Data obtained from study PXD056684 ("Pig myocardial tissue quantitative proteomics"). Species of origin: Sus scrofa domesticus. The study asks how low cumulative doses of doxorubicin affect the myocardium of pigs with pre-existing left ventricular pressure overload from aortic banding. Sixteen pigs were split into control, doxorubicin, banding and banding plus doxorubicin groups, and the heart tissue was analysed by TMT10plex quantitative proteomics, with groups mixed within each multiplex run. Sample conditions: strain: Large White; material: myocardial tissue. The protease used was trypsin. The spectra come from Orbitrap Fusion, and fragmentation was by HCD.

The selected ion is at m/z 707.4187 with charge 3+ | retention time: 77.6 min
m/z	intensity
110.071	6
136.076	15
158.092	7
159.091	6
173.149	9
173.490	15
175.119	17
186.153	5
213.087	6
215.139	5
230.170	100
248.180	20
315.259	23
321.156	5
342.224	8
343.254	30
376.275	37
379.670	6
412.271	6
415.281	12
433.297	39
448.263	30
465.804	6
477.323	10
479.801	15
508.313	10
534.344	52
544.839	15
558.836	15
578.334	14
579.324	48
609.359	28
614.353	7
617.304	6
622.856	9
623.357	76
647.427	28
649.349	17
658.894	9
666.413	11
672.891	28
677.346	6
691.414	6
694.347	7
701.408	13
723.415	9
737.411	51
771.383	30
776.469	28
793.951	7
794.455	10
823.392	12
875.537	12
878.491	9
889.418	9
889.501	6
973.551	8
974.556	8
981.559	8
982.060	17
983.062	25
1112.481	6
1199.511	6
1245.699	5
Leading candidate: [TMT6plex]-IK[TMT6plex]EEGTEVELTGK[TMT6plex]
Estimated confidence: 99%
Precursor error: -0.1 ppm | Share of listed intensity explained: 55% | Backbone bonds with an ion: 11 of 12
Matched peaks:
110.071	6	unassigned
136.076	15	unassigned
158.092	7	unassigned
159.091	6	unassigned
173.149	9	unassigned
173.490	15	unassigned
175.119	17	unassigned
186.153	5	unassigned
213.087	6	unassigned
215.139	5	LT internal
230.170	100	intact tag
248.180	20	unassigned
315.259	23	a1
321.156	5	unassigned
342.224	8	unassigned
343.254	30	b1
376.275	37	y1
379.670	6	unassigned
412.271	6	unassigned
415.281	12	b3++
433.297	39	y2
448.263	30	unassigned
465.804	6	unassigned
477.323	10	unassigned
479.801	15	b4++
508.313	10	b5++
534.344	52	y3
544.839	15	unassigned
558.836	15	b6++
578.334	14	unassigned
579.324	48	unassigned
609.359	28	unassigned
614.353	7	b7-H2O++
617.304	6	unassigned
622.856	9	unassigned
623.357	76	b7++
647.427	28	y4
649.349	17	unassigned
658.894	9	unassigned
666.413	11	unassigned
672.891	28	b8++
677.346	6	unassigned
691.414	6	unassigned
694.347	7	unassigned
701.408	13	precursor-H2O+++
723.415	9	unassigned
737.411	51	b9++
771.383	30	unassigned
776.469	28	y5
793.951	7	b10++
794.455	10	b10++ 13C
823.392	12	unassigned
875.537	12	y6
878.491	9	unassigned
889.418	9	unassigned
889.501	6	y12++
973.551	8	unassigned
974.556	8	unassigned
981.559	8	unassigned
982.060	17	unassigned
983.062	25	unassigned
1112.481	6	unassigned
1199.511	6	unassigned
1245.699	5	b7
Apparently also in the isolation window: [TMT6plex]-IPSRPDISSDEDIQYR/3 at m/z 707.36, with 175.12 [y1]; 579.32 [y4]; 694.35 [y5]; 823.39 [y6]; 1112.48 [y9]